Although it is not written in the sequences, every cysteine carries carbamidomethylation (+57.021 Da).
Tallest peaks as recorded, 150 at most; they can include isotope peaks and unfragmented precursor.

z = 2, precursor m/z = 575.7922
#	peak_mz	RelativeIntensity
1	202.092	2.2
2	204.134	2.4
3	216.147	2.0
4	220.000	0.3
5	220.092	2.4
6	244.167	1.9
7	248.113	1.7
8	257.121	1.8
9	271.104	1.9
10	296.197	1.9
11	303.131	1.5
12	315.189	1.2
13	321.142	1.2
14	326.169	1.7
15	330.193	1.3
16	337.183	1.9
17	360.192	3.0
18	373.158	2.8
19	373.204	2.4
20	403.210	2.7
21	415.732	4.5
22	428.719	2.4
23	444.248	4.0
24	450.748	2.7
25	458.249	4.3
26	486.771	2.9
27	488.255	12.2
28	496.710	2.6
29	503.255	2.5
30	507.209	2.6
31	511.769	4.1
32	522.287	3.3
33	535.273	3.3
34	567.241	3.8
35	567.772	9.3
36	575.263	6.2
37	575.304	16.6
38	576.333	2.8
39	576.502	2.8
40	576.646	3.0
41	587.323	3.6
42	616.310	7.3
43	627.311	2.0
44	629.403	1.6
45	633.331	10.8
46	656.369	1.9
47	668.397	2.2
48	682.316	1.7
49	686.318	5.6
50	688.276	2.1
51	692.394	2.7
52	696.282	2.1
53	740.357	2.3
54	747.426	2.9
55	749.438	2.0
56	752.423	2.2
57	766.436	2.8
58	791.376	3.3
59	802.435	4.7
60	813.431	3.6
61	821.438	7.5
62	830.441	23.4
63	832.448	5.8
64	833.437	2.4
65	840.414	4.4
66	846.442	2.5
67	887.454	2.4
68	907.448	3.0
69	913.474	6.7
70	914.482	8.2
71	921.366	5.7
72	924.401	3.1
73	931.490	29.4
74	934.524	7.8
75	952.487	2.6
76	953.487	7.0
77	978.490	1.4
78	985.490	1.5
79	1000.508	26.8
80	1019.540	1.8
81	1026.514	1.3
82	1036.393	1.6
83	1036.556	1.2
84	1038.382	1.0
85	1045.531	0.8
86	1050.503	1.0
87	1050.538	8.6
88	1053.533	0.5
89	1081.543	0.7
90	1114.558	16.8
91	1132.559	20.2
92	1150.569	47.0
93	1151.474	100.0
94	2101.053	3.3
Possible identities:
  M[Oxidation]VLQQK[hydroxyisobutyryl]TSN (0.90)
Mods: oxidation on M1 and hydroxyisobutyrylation on K6 | Precursor error: -0.1 ppm | Backbone bonds with an ion: 5 of 8 | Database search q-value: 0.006 | Protein: Acyl-coenzyme A synthetase ACSM1, mitochondrial (Acsm1, Q91VA0) | Residues: 319-327 | Protein's organism: Mus musculus | Precursor neutral mass: 1149.570 Da
Matched peaks: 220.092 = y2 +SN | 321.142 = y3 +T | 535.273 = y4 +K[hydroxyisobutyryl] | 791.376 = y6 +QQ | 360.192 = b3 +M[Oxidation]VL | 488.255 = b4 +Q | 616.310 = b5 +Q | 830.441 = b6 +K[hydroxyisobutyryl] | 415.732 = b6^2 | 931.490 = b7 +T | 303.131 = y3-18 | 887.454 = y7-17 | 296.197 = b3-64 | 813.431 = b6-17 | 913.474 = b7-18 | 914.482 = b7-17 | 1000.508 = b8-18 | 1150.569 = prec

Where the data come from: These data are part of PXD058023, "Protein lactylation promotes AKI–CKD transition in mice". The material is from Mus musculus. Conditions of this sample: material: kidney. Protease for the digest: trypsin. Spectra from timsTOF Pro. Peaks come from MaxQuant's processed lists, in which most multiply charged fragments are given as 1+.